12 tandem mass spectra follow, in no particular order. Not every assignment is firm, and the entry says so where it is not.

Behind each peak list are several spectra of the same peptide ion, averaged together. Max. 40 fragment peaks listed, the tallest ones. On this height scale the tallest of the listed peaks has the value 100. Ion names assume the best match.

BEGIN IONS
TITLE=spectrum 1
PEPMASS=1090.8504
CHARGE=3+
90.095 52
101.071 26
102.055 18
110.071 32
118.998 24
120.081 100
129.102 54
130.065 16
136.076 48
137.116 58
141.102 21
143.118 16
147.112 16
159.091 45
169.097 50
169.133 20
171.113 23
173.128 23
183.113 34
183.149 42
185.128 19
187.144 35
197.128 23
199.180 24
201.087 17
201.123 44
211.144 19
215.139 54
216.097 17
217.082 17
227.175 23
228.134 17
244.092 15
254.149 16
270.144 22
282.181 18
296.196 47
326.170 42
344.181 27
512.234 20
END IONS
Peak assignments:
120.081 → immonium F
129.102 → y1-H2O
296.196 → b3-H2O
201.123 → b2
326.170 → internal PID
183.113 → b2-H2O
344.181 → internal TLE
173.128 → a2
512.234 → internal PIDAN[Deamidated]
102.055 → immonium E
147.112 → y1
244.092 → internal AN[Deamidated]G
Best match: VTLELSGC[Carbamidomethyl]PIDAN[Deamidated]GFCPMDKFDSVLNEAVK (50%); VTLELSGC[Carbamidomethyl]PIDANGFCPMDKFDSVLN[Deamidated]EAVK (10%); none of these (40%)

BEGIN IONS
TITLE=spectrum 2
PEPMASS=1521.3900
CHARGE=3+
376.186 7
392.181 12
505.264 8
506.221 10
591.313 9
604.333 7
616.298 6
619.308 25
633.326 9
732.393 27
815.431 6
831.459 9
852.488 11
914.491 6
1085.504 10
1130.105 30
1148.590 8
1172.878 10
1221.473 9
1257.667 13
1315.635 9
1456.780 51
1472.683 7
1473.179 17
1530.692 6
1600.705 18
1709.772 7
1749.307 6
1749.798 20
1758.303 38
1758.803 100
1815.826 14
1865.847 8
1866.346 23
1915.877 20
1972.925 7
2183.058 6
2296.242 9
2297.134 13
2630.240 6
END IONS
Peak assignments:
1758.803 → y32 2+
732.393 → b6
619.308 → b5
1866.346 → y34 2+
1915.877 → y35 2+
1749.798 → y32-H2O 2+
1473.179 → y27 2+
1815.826 → y33 2+
1257.667 → y13
2297.134 → y21
392.181 → internal YDL
506.221 → b4
831.459 → b7
1315.635 → y24 2+
591.313 → a5
505.264 → internal YDLI
914.491 → b8-H2O
2630.240 → y24
1530.692 → y28 2+
Best match: VQYDLIVTNPPYVDAEDMSDLPN[Deamidated]EYRHEPELGLASGTDGLK (80%); VQYDLIVTN[Deamidated]PPYVDAEDMSDLPNEYRHEPELGLASGTDGLK (10%)

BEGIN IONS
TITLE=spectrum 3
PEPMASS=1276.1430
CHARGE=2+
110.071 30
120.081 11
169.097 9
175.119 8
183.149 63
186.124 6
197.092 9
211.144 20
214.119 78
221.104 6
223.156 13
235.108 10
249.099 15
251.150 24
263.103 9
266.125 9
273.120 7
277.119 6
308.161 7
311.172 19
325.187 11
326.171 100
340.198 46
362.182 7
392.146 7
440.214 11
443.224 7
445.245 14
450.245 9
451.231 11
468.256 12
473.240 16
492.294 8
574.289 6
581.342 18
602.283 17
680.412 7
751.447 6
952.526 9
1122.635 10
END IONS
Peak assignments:
326.171 → internal PID
214.119 → b2
340.198 → y3
110.071 → immonium H
311.172 → b3
581.342 → y5
602.283 → internal PIDFE
473.240 → internal PIDF
468.256 → y4
451.231 → y4-NH3
440.214 → internal NPID
325.187 → internal NPI
120.081 → immonium F
1122.635 → y11
952.526 → y9
450.245 → y4-H2O
197.092 → b2-NH3
492.294 → internal LQHL
392.146 → internal DFE
273.120 → internal SNA
680.412 → y6
751.447 → y7
186.124 → a2
Best match: VNPIDFENSEGNLGLSNAVLQHLA (90%)

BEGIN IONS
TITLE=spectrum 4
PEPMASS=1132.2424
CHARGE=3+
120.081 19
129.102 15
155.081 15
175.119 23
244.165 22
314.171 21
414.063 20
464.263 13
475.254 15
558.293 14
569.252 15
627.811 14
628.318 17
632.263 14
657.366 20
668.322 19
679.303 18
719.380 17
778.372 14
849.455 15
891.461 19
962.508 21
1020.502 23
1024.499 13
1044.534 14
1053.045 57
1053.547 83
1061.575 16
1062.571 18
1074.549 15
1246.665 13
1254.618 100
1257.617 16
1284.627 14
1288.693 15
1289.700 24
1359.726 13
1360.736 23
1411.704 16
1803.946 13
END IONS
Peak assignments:
1254.618 → y11
244.165 → y2
314.171 → b3
657.366 → b6-H2O
120.081 → immonium F
628.318 → y11 2+ isotope
129.102 → y1-H2O
475.254 → internal DVFL
627.811 → y11 2+
Best match: VDVFLTPEN[Deamidated]EVVINEINTLPGFTNISMYPK (20%); VDVFLTPENEVVINEIN[Deamidated]TLPGFTNISMYPK (20%); VDVFLTPENEVVIN[Deamidated]EINTLPGFTNISMYPK (20%); none of these (40%)

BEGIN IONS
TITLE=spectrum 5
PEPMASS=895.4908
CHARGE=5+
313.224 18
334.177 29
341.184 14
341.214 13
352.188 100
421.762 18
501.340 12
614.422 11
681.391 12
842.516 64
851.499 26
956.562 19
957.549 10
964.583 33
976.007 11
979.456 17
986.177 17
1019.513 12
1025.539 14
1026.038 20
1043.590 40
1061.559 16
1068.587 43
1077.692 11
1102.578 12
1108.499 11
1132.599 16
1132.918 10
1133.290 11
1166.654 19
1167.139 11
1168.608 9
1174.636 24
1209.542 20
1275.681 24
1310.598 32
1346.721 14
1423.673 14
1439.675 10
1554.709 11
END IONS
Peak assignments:
842.516 → y8
1043.590 → y10
964.583 → b11
851.499 → b10
1275.681 → y12
1174.636 → y11
956.562 → y9
421.762 → y8 2+
313.224 → a4
341.184 → internal PTAA
1346.721 → y13
341.214 → b4
501.340 → y5
681.391 → b8
614.422 → y6
1132.918 → y31 3+
Best match: VGALPTAALGILPSVIGQFHQQ[Deamidated]QKETTLQVATMSNPMILAGLK (20%); VGALPTAALGILPSVIGQFHQ[Deamidated]QQKETTLQVATMSNPMILAGLK (20%); VGALPTAALGILPSVIGQFHQQQ[Deamidated]KETTLQVATMSNPMILAGLK (20%); VGALPTAALGILPSVIGQ[Deamidated]FHQQQKETTLQVATMSNPMILAGLK (20%); none of these (20%)

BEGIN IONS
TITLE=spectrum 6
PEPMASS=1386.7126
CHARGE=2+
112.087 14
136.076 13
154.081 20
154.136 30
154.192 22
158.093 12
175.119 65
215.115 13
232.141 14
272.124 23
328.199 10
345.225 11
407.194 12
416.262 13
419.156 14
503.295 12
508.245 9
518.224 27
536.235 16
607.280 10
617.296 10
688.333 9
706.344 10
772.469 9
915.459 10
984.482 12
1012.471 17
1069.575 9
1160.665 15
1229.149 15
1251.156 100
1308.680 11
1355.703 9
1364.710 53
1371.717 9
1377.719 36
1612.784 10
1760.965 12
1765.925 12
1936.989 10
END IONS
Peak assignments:
1251.156 → y25 2+
175.119 → y1
1377.719 → prec-H2O 2+
518.224 → b5-H2O
272.124 → b3
536.235 → b5
1160.665 → y12
112.087 → immonium R-NH3
232.141 → y2
136.076 → immonium Y
215.115 → y2-NH3
416.262 → y4
158.093 → y1-NH3
1765.925 → y18-NH3
503.295 → y5
345.225 → y3
1308.680 → y26 2+
1936.989 → y20-NH3
328.199 → y3-NH3
706.344 → b7
617.296 → b6-H2O
772.469 → y8
1069.575 → y22 2+
508.245 → a5
688.333 → b7-H2O
Best match: VGDYTVAIGNPFGLGETVTSGIVSALGR and a sodium ion in place of a proton (+21.982 Da), position not fixed by the fragments (90%)

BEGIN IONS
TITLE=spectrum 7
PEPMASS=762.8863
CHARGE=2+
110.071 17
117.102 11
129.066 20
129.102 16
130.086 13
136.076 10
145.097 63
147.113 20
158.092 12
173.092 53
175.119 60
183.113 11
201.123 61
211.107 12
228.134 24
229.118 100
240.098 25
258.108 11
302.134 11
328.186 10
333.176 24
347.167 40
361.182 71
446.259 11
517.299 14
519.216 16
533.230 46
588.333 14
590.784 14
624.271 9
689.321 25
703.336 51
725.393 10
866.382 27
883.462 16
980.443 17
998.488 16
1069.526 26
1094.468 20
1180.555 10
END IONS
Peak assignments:
229.118 → b2
201.123 → a2
1069.526 → y11
333.176 → y3
147.113 → y1
110.071 → immonium H
129.102 → y1-H2O
998.488 → y10
883.462 → y9
517.299 → y5
588.333 → y6
590.784 → y12-NH3 2+
130.086 → y1-NH3
211.107 → b2-H2O
446.259 → y4
725.393 → y7
328.186 → b3
1180.555 → y12-NH3
Best match: VEVQADGTHAAIGEK (99%)

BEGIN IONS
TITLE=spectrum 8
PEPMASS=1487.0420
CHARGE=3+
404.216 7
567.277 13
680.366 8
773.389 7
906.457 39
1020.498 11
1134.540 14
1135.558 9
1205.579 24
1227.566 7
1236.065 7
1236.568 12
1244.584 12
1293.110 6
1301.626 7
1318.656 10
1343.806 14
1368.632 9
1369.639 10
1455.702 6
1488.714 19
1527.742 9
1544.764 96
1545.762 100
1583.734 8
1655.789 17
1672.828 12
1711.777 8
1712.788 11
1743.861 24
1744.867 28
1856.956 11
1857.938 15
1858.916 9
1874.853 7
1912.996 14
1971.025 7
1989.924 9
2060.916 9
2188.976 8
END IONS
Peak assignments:
1545.762 → y13 isotope
1544.764 → y13
906.457 → y7
1744.867 → y15 isotope
1205.579 → y10
1743.861 → y15
1655.789 → y14-NH3
1857.938 → y16 isotope
1134.540 → y9
567.277 → y4
1236.568 → b22-H2O 2+
1672.828 → y14
1856.956 → y16
1020.498 → y8
1712.788 → b15 isotope
1369.639 → b12 isotope
1318.656 → y11
1858.916 → y16 2nd isotope
1989.924 → b17
2060.916 → b18
1527.742 → y13-NH3
1368.632 → b12
1135.558 → y9 isotope
2188.976 → b19
1711.777 → b15
1583.734 → b14
680.366 → y5
1301.626 → y11-NH3
404.216 → y3
1874.853 → b16
1455.702 → b13
Best match: VGQIDGEAWHQFSQQYN[Deamidated]AQTQ[Deamidated]ALLAQPEIANNPELYQEK (40%); VGQIDGEAWHQFSQQYN[Deamidated]AQTQALLAQ[Deamidated]PEIANNPELYQEK (20%); VGQIDGEAWHQFSQQYN[Deamidated]AQ[Deamidated]TQALLAQPEIANNPELYQEK (20%); VGQIDGEAWHQFSQQYN[Deamidated]AQTQALLAQPEIAN[Deamidated]NPELYQEK (15%)

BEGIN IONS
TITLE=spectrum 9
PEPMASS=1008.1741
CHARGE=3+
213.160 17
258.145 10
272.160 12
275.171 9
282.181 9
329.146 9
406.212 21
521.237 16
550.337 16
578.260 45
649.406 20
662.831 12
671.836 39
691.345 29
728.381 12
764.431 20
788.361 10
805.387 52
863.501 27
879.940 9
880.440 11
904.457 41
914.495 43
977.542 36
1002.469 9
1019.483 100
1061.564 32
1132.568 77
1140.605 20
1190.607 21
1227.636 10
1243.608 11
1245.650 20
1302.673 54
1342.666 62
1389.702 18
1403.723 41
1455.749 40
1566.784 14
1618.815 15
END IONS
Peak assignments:
1019.483 → y9
1132.568 → y10
1302.673 → y12
805.387 → y7
578.260 → y5
904.457 → y8
1403.723 → y13
691.345 → y6
863.501 → b8
406.212 → y3
764.431 → b7
649.406 → b6
1245.650 → y11
521.237 → y4
550.337 → b5
1566.784 → y14
272.160 → internal TGL
1227.636 → y11-H2O
788.361 → y7-NH3
258.145 → y2-NH3
282.181 → b3-H2O
329.146 → internal DVN
275.171 → y2
Best match: VSLIHVDVN[Deamidated]YSDLYTGLIDVNLGDMQK (99%)

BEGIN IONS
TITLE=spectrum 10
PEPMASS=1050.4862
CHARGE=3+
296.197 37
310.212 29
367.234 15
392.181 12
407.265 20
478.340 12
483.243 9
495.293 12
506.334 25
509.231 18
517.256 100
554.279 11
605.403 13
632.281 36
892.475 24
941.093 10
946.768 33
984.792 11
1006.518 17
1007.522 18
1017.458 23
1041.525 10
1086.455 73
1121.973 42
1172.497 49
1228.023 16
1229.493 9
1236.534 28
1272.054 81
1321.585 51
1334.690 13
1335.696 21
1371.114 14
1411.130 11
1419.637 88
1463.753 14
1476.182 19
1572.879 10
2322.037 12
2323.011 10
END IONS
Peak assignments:
517.256 → y5
296.197 → internal PVV
632.281 → y6
310.212 → b3
506.334 → b5
1017.458 → y9
407.265 → b4
509.231 → y9 2+
367.234 → internal PVVA
605.403 → b6
478.340 → a5
495.293 → internal PVVAQ
Best match: VPLPVVAQTAPEQQEEN[Deamidated]N[Deamidated]ADNRDN[Deamidated]GGMPR (85%); none of these (15%)

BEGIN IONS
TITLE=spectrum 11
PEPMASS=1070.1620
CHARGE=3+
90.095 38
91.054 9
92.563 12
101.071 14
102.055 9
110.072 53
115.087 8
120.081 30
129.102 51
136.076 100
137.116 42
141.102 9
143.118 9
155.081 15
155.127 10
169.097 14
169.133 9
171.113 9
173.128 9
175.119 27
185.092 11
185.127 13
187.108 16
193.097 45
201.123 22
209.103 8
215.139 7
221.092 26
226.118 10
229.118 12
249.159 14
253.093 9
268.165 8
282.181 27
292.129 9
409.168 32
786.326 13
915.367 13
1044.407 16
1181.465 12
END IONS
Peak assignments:
136.076 → immonium Y
110.072 → immonium H
409.168 → y3
120.081 → immonium F
282.181 → b3-H2O
175.119 → y1
201.123 → internal SI
187.108 → b2
1044.407 → y8
155.081 → internal PG
169.097 → b2-H2O
786.326 → y6
915.367 → y7
185.127 → internal IA
1181.465 → y9
229.118 → internal LD
173.128 → internal SI-CO
253.093 → internal HD
143.118 → internal GL-CO
102.055 → immonium E
171.113 → internal GL
268.165 → internal PGL
209.103 → internal AH
Best match: VSILDENIAHDDKPGLYFHEEYVDMCR (90%)

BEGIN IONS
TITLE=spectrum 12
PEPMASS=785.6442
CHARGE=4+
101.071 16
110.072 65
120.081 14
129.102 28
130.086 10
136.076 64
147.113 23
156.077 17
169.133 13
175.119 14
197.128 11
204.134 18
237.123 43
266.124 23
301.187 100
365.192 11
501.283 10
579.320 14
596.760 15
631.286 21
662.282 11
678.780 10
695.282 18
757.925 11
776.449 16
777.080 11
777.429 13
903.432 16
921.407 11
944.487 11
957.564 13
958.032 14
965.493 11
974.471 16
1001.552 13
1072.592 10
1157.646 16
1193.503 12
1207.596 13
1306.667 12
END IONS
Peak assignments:
110.072 → immonium H
136.076 → immonium Y
237.123 → a2
631.286 → y5-CH4SO
695.282 → y5
903.432 → b8-H2O
175.119 → y1
921.407 → b8
365.192 → internal HLN
944.487 → y8-CH4SO
Best match: TYDNLADKIAIHLNDTHPVLSIPEM[Oxidation]M[Oxidation]R (60%); none of these (40%)

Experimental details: Organism: Escherichia coli. Tandem mass spectra were obtained by HCD.